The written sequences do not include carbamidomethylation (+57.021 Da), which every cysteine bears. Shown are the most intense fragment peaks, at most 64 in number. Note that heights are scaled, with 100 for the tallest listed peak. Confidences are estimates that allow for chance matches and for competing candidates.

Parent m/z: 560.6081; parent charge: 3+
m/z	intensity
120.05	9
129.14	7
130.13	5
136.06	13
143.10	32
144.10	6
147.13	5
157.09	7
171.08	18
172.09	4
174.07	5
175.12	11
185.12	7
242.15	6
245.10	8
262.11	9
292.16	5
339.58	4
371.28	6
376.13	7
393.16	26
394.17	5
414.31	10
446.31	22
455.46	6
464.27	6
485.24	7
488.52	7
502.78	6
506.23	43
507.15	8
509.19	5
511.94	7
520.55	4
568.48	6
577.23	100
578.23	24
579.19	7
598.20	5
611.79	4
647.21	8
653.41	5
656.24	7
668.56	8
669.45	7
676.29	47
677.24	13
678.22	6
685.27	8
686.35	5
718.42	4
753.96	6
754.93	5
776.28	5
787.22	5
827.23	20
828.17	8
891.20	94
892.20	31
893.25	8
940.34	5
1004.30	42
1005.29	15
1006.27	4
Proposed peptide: M(+15.99)DRLDEDIVALMSR (0.99)
PTMs: oxidation on M1
Monoisotopic mass: 1678.8018 Da
Bond coverage: 9 of 13
Protein match: DNA topoisomerase 2 (Top2, P15348)
Species: Drosophila melanogaster
Order not shown by the fragments: M1-D5
Labelled peaks:
- 120.05: a_1
- 157.09: y_1-H2O
- 175.12: y_1
- 245.10: y_2-NH3
- 262.11: y_2
- 376.13: y_3-NH3
- 393.16: y_3
- 394.17: y_3 iso1
- 446.31: b_7^2
- 502.78: b_8^2
- 506.23: y_4
- 507.15: y_4 iso1
- 577.23: y_5
- 578.23: y_5 iso1
- 647.21: b_5
- 676.29: y_6
- 677.24: y_6 iso1
- 776.28: b_6
- 891.20: b_7
- 892.20: b_7 iso1
- 1004.30: b_8
- 1005.29: b_8 iso1

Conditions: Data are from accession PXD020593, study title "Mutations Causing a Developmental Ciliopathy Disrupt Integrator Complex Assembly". The study covers Drosophila melanogaster and Homo sapiens. Sample conditions: strain: S2. Digest: trypsin. Mass spectrometer used: Orbitrap Fusion. Fragment tolerance: 0.5 m/z.